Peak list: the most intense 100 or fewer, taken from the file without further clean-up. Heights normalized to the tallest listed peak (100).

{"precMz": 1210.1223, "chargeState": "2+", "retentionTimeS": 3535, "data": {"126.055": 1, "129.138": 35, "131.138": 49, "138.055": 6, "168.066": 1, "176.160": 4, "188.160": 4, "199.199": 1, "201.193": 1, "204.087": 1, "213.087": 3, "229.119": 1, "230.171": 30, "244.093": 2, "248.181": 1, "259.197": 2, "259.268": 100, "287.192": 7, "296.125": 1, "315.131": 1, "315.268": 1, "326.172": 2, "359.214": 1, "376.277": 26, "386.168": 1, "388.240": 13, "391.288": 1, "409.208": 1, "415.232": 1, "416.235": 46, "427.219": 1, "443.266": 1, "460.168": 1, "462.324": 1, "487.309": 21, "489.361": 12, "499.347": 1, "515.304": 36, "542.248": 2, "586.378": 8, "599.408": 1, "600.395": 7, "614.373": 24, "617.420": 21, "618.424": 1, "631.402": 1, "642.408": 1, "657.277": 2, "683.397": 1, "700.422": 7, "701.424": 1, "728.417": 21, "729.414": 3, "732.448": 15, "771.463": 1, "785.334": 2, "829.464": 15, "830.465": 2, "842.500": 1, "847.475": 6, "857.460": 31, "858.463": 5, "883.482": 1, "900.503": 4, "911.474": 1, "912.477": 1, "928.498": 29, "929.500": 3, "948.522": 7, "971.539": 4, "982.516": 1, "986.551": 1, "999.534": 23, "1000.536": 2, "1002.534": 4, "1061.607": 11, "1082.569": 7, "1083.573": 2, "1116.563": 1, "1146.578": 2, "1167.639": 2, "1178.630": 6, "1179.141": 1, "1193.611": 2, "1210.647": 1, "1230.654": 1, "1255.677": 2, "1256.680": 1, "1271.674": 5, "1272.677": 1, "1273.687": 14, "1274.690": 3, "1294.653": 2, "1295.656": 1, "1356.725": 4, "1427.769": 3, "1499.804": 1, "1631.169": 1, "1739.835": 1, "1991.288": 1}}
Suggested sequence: [TMT6plex]-GEVVNEAAM[Oxidation]PDLTDDQLK[TMT6plex] (99%)
Mods: a TMT 6/10/11-plex tag on the N-terminus, oxidation on M9 and a TMT 6/10/11-plex tag on K18
Chemical formula: C97[13C]8H173N23[15N]2O37S
Mass error: -2.2 ppm
Share of listed intensity explained: 78%
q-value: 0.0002
Protein: Pyruvate dehydrogenase E1 component subunit alpha (pdhA, P21881)
Protein's organism: Bacillus subtilis
Residues the ladder does not order: P10-D11
Assignments:
129.138 → reporter ion
131.138 → reporter ion
213.087 → internal-PD
229.119 → internal-EV
230.171 → intact tag
244.093 → internal-NE
259.197 → a1
287.192 → b1
315.131 → internal-NEA
326.172 → internal-PDL
376.277 → y1
386.168 → internal-NEAA
388.240 → a2
416.235 → b2
427.219 → internal-PDLT
460.168 → internal-TDDQ
487.309 → a3
489.361 → y2
515.304 → b3
542.248 → internal-PDLTD
586.378 → a4
599.408 → y3-H2O
600.395 → y3-NH3
614.373 → b4
617.420 → y3
618.424 → y3 M+1
657.277 → internal-PDLTDD
700.422 → a5
701.424 → a5 M+1
728.417 → b5
729.414 → b5 M+1
732.448 → y4
829.464 → y5-H2O
830.465 → y5-H2O M+1
847.475 → y5
857.460 → b6
858.463 → b6 M+1
900.503 → a7
911.474 → b7-NH3
912.477 → b7-NH3 M+1
928.498 → b7
929.500 → b7 M+1
948.522 → y6
971.539 → a8
982.516 → b8-NH3
999.534 → b8
1000.536 → b8 M+1
1061.607 → y7
1082.569 → b9-CH4SO
1083.573 → b9-CH4SO M+1
1146.578 → b9
1255.677 → y9-H2O
1256.680 → y9-H2O M+1
1273.687 → y9
1274.690 → y9 M+1
1294.653 → b11-CH4SO
1295.656 → b11-CH4SO M+1
1356.725 → y10-CH4SO
1427.769 → y11-CH4SO

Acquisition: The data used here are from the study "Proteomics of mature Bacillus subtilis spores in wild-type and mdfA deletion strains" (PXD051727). The sample material stems from Bacillus subtilis PY79. Recorded for this sample: strain: PY79; material: mature spores; extract: high pH reversed-phase peptide fraction; fraction: 1. The proteins had been digested by trypsin. The peptides were measured on Orbitrap Fusion.